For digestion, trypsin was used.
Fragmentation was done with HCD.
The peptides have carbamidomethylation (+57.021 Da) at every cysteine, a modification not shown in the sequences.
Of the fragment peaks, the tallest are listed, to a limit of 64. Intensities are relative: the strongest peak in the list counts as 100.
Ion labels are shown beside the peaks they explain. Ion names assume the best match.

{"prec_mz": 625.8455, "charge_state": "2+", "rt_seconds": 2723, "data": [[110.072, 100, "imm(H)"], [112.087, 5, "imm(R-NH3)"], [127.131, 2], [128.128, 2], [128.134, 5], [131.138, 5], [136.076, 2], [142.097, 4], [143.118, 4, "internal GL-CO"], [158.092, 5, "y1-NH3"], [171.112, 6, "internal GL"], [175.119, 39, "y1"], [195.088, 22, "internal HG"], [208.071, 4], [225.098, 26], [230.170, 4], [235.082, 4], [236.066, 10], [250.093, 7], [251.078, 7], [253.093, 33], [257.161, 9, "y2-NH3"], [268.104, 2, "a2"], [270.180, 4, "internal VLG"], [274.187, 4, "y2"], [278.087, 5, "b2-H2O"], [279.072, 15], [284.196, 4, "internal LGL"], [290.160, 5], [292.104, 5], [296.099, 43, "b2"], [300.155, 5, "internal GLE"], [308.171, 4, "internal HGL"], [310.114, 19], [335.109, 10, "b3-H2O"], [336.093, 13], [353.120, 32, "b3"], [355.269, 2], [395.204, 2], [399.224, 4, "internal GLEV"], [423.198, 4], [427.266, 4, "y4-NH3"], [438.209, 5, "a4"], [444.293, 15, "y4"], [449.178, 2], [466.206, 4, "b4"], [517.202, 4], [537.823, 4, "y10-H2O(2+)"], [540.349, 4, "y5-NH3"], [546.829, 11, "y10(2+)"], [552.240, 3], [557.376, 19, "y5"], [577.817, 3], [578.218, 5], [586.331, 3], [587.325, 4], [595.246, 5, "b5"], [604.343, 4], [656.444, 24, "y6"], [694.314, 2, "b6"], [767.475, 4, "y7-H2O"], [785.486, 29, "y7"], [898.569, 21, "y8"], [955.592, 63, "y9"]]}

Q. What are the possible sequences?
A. [Carbamyl]-DHGLEVLGLVR
Confidence: secure, 99%